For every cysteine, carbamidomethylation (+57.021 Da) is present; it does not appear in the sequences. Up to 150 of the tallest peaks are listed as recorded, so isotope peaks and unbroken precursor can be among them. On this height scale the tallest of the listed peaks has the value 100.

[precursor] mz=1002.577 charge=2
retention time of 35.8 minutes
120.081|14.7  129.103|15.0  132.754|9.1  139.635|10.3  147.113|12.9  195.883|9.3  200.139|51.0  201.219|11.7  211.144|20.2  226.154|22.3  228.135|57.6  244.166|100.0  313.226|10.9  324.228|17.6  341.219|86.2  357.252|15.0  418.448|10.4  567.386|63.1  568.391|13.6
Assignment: NLLIQNEGSIQNIPIIPK [0.90]
Mods: none
Monoisotopic mass: 2003.1415 Da
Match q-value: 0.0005
Source protein: Ribonucleoside-diphosphate reductase (H312_00413, A0A059F5B9)
Residues: 669-686
Species: Anncaliia algerae
Order not fixed by the main ion series: N1-L2, I4-I13, P14-I15
Interpreted peaks:
| m/z | ion |
|---|---|
| 244.166 | y2+ |
| 341.219 | b3+ |
| 567.386 | y5+ |
| 228.135 | b2+ |
| 200.139 | a2+ |
| 226.154 | y2-H2O+ |
| 211.144 | int IP |
| 324.228 | int IPI |
| 129.103 | y1-H2O+ |
| 357.252 | y3+ |
| 568.391 | y5+ iso1 |
| 147.113 | y1+ |
| 313.226 | a3+ |

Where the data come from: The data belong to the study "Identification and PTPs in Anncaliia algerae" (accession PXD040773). Sample origin: Anncaliia algerae. Sample conditions: material: purified polar tubes from germinated spores; extract: sequential extract: 2.5% SDS, then 2.5% SDS with 100 mM DTT. Digestion was done with trypsin. Tandem mass spectra were obtained on Q Exactive HF by means of HCD fragmentation.